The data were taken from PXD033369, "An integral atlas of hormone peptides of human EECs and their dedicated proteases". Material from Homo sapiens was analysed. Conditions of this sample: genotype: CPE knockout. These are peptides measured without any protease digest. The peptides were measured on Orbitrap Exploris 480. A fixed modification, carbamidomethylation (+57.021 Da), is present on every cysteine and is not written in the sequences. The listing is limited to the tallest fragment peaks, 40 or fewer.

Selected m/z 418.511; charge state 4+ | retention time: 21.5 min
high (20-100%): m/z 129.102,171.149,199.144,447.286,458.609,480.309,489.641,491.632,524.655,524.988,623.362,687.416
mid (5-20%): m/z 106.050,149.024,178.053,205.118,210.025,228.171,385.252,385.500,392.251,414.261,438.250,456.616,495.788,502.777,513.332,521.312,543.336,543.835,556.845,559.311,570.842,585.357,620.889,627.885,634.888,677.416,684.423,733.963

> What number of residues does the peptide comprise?
A total of 15 residues.

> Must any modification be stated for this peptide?
No modifications to list.

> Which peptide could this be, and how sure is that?
1) VVVKKIETRDGKLVS | 99%

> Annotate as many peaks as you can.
[(106.050, "y1"), (171.149, "a2"), (199.144, "b2"), (205.118, "y2"), (228.171, "VK internal"), (438.250, "y8^2+"), (458.609, "y12^3+"), (489.641, "b13^3+"), (491.632, "y13^3+"), (502.777, "y9^2+"), (524.655, "y14^3+"), (524.988, "y14^3+ isotope"), (559.311, "y10^2+"), (623.362, "y11^2+"), (677.416, "b12^2+"), (687.416, "y12^2+"), (733.963, "b13^2+")]

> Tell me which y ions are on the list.
y1, y2, y8, y9, y10, y11, y12, y13 and y14.

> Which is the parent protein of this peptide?
Keratin, type II cytoskeletal 8 (KRT8, P05787), residues 461 to 475.